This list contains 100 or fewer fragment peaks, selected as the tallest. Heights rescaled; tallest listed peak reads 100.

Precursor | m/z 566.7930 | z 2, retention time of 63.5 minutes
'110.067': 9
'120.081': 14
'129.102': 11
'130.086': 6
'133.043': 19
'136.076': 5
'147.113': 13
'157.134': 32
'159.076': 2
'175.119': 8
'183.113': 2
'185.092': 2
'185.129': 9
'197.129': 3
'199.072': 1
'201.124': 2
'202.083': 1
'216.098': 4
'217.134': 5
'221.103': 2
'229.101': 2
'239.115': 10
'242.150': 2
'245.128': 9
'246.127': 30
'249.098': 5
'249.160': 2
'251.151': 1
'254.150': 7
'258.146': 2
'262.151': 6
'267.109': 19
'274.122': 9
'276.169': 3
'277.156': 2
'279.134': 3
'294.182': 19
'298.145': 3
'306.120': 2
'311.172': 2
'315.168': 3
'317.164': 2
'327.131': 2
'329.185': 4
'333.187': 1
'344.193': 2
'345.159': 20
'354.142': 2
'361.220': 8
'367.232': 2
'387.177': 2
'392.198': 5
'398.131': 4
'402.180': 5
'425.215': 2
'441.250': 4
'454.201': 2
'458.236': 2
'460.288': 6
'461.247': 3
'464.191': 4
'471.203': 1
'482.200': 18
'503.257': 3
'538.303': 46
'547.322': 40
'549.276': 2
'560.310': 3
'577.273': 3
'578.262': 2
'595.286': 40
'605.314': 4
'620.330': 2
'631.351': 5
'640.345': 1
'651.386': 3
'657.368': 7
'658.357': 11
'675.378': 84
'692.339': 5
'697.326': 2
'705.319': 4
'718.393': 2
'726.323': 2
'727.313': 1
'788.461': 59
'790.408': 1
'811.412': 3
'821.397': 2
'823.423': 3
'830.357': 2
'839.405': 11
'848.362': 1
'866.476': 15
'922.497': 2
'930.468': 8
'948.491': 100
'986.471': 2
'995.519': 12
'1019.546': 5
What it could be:
- HESQIPFFK, probability 99%
Elemental formula: C54H77N13O14
Calculated mass: 1131.5713 Da
Intensity explained: 32%
Backbone bonds with an ion: 8 of 8
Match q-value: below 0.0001
Neutral mass: 1131.571 Da
Explained peaks: 147.113 = y1 | 294.182 = y2 | 441.250 = y3 | 538.303 = y4 | 651.386 = y5 | 866.476 = y7 | 995.519 = y8 | 267.109 = b2 | 354.142 = b3 | 482.200 = b4 | 595.286 = b5 | 298.145 = b5(2+) | 692.339 = b6 | 839.405 = b7 | 986.471 = b8 | 129.102 = y1-H2O | 130.086 = y1-NH3 | 276.169 = y2-H2O | 277.156 = y2-NH3 | 249.098 = b2-H2O | 464.191 = b4-H2O | 577.273 = b5-H2O | 578.262 = b5-NH3 | 821.397 = b7-H2O | 239.115 = a2 | 811.412 = a7 | 311.172 = int(SQI-H2O) | 329.185 = int(SQI) | 392.198 = int(PFF) | 120.081 = imm. F
Probable co-eluting peptide: AIC(+57.02)IQSVVSR, 2+, precursor 566.81. Ions: 175.119 = y1 | 185.129 = b2 | 262.151 = y2 | 345.159 = b3 | 361.220 = y3 | 460.288 = y4 | 547.322 = y5 | 675.378 = y6 | 788.461 = y7 | 948.491 = y8

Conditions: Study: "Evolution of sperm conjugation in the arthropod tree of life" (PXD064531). Sample details: organism: Cuerna striata; material: spermatostyles (pooled from several males); extract: SDS-PAGE gel slice, in-gel tryptic digest; fraction: gel slice 3. The digesting enzyme was trypsin. Measurements were performed with Orbitrap Fusion Lumos as the instrument.